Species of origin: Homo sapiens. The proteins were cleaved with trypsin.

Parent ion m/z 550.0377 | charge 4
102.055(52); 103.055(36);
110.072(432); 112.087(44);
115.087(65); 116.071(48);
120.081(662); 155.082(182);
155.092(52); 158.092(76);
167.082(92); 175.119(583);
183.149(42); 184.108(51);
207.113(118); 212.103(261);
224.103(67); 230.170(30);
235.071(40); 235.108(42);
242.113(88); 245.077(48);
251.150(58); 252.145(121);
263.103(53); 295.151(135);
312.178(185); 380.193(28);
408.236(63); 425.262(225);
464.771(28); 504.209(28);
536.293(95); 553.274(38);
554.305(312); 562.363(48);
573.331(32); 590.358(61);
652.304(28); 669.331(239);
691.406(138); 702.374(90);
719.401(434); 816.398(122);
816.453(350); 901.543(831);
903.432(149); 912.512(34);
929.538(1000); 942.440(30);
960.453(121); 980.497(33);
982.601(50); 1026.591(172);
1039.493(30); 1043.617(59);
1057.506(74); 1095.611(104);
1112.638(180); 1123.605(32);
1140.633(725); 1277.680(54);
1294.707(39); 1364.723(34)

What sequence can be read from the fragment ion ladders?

From precursor m/z 550.0377 and charge 4+, the neutral mass comes to 2196.122 Da.

y-ion series, C-terminus onward, starting at 19.018 (water plus a proton):
y1 175.119: +156.101 = R
y2 312.178: +137.059 = H
y3 425.262: +113.084 = L/I
y4 554.305: +129.043 = E
y5 669.331: +115.026 = D
y6 816.398: +147.067 = F
y7 903.432: +87.034 = S
y8 960.453: +57.021 = G
y9 1057.506: +97.053 = P
Step from the final y ion to the whole peptide (MH+): 1139.62 = a stretch that the mass alone does not identify

b series read N-terminus first; origin at a proton (1.007):
b2 590.358: +589.351 = a gap (could be E + R, or V + W, after taking off the terminal +304.21, in either order)
b3 719.401: +129.043 = E
b4 816.453: +97.052 = P
b5 929.538: +113.085 = L/I
b6 1026.591: +97.053 = P
b7 1140.633: +114.042 = N
b9 1294.707: +154.074 = a gap (could be G + P, in either order)

What the steps support is [589.351 Da]EPLPNPGSFDELHR; they leave the rest open. L = Leu or Ile.

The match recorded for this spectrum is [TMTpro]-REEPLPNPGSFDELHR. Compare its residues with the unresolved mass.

The gap of 589.351 is [TMTpro]-RE, calculated 589.351.
The peptide's calculated mass is 2196.125 Da.

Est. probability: 0.99
Identified fragments: b5 = 929.54, a5 = 901.54, b7 = 1140.63, F immonium = 120.08, y1 = 175.12, b3 = 719.40, H immonium = 110.07, b4 = 816.45, y4 = 554.31, internal PN = 212.10, y5 = 669.33, y3 = 425.26, y2 = 312.18, internal PG = 155.08, a7 = 1112.64, b6 = 1026.59, y7 = 903.43, a3 = 691.41, y2-NH3 = 295.15, y6 = 816.40, y8 = 960.45, internal SF-CO = 207.11, y4-H2O = 536.29, b3-NH3 = 702.37, internal PGS = 242.11, y1-NH3 = 158.09, y9 = 1057.51, internal PGS-H2O = 224.10, y3-NH3 = 408.24, b2 = 590.36, internal LH = 251.15, b9-NH3 = 1277.68, internal FD = 263.10, E immonium = 102.06, internal PN-CO = 184.11, internal DE = 245.08, a2 = 562.36, R-NH3 immonium = 112.09, internal SF = 235.11, b9 = 1294.71, b5-NH3 = 912.51, b10-NH3 = 1364.72, b7-NH3 = 1123.61, b2-NH3 = 573.33, y8-H2O = 942.44, y9-H2O = 1039.49, internal PGSFD = 504.21, y5-NH3 = 652.30, internal ELH = 380.19